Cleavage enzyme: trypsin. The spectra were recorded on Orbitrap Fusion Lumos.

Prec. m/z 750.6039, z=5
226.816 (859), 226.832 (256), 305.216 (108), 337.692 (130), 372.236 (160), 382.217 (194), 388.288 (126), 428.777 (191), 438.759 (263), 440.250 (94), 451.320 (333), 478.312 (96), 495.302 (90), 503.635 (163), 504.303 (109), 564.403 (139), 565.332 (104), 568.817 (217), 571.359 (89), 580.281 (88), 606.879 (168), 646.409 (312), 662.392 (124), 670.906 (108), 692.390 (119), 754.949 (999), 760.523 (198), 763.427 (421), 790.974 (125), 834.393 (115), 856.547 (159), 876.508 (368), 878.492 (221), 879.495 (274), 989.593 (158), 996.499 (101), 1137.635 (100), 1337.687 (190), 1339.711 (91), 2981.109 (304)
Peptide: (+304.21)-TQTGALIM(+15.99)IFDSADGAADAAPAQAEEK(+304.21)K(+304.21)
Estimated confidence: 0.90
Modifications: a TMTpro tag on the N-terminus, oxidation on M8, a TMTpro tag on K27 and a TMTpro tag on K28
Formula: C144[13C]21H269N35[15N]6O54S
Precursor mass error: +0.5 ppm
Matched intensity: 37%
Cleavages seen: 9 of 27
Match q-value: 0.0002
Labelled peaks: 305.216 is intact tag, 451.320 is y(1), 503.635 is y(8)+++, 571.359 is y(4)++, 606.879 is y(5)++, 662.392 is y(6)-NH3++, 670.906 is y(6)++, 692.390 is b(4), 754.949 is y(8)++, 763.427 is b(5), 876.508 is b(6), 989.593 is b(7)